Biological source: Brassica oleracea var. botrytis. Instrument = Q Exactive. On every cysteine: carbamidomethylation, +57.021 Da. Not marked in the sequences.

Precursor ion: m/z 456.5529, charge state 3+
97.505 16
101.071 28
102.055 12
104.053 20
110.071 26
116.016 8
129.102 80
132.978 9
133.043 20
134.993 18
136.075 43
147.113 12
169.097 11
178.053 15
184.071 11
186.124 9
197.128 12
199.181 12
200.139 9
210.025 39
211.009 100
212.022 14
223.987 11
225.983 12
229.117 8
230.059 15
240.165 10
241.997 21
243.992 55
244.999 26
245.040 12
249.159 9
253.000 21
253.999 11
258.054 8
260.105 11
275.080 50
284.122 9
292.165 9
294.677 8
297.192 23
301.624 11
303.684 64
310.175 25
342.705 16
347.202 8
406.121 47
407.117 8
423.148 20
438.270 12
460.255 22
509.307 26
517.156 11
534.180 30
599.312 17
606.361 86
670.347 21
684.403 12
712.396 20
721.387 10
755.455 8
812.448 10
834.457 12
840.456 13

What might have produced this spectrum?
1) CNMQIDPAKYK, 0.99

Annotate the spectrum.
- 101.07: imm. Q
- 104.05: imm. M
- 129.10: y1-H2O
- 133.04: a1
- 136.08: imm. Y
- 147.11: y1
- 258.05: b2-NH3
- 275.08: b2
- 284.12: internal DPA
- 292.17: y2-H2O
- 297.19: internal PAK
- 303.68: y5++
- 310.18: y2
- 406.12: b3
- 438.27: y3
- 460.26: internal PAKY
- 509.31: y4
- 517.16: b4-NH3
- 534.18: b4
- 606.36: y5
- 721.39: y6

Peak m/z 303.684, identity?
m/z 303.684 is identified as y5++, representing the last 5 residues (PAKYK), charge 2+.